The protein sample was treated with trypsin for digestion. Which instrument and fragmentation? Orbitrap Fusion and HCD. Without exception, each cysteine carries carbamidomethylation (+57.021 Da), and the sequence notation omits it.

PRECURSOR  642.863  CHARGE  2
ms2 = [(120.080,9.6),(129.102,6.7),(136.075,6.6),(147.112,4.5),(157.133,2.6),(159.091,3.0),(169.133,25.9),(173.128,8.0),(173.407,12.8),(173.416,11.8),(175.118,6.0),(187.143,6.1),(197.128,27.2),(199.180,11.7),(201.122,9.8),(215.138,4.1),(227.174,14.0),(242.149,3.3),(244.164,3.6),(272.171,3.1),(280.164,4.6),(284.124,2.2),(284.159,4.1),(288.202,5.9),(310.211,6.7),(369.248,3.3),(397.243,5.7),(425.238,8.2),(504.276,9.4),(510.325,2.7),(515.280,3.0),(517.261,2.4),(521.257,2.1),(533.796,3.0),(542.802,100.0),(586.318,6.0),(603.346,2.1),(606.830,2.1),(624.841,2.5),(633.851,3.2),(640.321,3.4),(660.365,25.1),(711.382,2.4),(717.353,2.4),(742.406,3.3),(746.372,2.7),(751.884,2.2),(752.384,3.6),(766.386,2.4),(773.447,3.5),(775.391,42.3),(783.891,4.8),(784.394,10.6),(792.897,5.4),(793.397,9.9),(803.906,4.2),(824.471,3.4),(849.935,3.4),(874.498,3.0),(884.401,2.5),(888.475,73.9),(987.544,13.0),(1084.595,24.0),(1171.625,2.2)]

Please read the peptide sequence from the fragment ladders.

Neutral mass 1283.711 Da (precursor m/z 642.863, 2+).

y series (read from the C-terminus; start 19.018, water plus a proton):
y1 175.118: +156.100 = R
y2 288.202: +113.084 = L/I
y4 504.276: +216.074 = maybe D + T, or E + S; order not shown
y5 603.346: +99.070 = V
y6 660.365: +57.019 = G
y7 775.391: +115.026 = D
y8 888.475: +113.084 = L/I
y9 987.544: +99.069 = V
y10 1084.595: +97.051 = P
y11 1171.625: +87.030 = S
MH+ minus the last y ion: 113.09 = L/I

With a proton (1.007) as the starting point, the b ladder from the N-terminus reads:
b2 201.122: +200.115 = maybe L/I + S, or T + V; order not shown
b4 397.243: +196.121 = maybe P + V; order not shown
b5 510.325: +113.082 = L/I

What the steps support is LSPVLDGV<216.074>LR; they leave the rest open. I and L are not distinguished.

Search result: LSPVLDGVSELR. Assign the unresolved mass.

SE accounts for the 216.074 gap (calc. 216.075).
Its calculated mass is 1283.709 Da, and the precursor gives 1283.711.

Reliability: almost certain
Annotation: 175.118 [y1 +R] | 288.202 [y2 +L] | 504.276 [y4 +SE] | 603.346 [y5 +V] | 660.365 [y6 +G] | 775.391 [y7 +D] | 888.475 [y8 +L] | 987.544 [y9 +V] | 1084.595 [y10 +P] | 542.802 [y10(2+)] | 1171.625 [y11 +S] | 586.318 [y11(2+)] | 201.122 [b2 +LS] | 397.243 [b4 +PV] | 510.325 [b5 +L] | 533.796 [y10-H2O(2+)] | 280.164 [b3-H2O] | 173.128 [a2] | 369.248 [a4] | 633.851 [parent-H2O(2+)] | 169.133 [int(PV-CO)] | 197.128 [int(PV)] | 284.159 [int(SPV)] | 310.211 [int(PVL)] | 425.238 [int(PVLD)]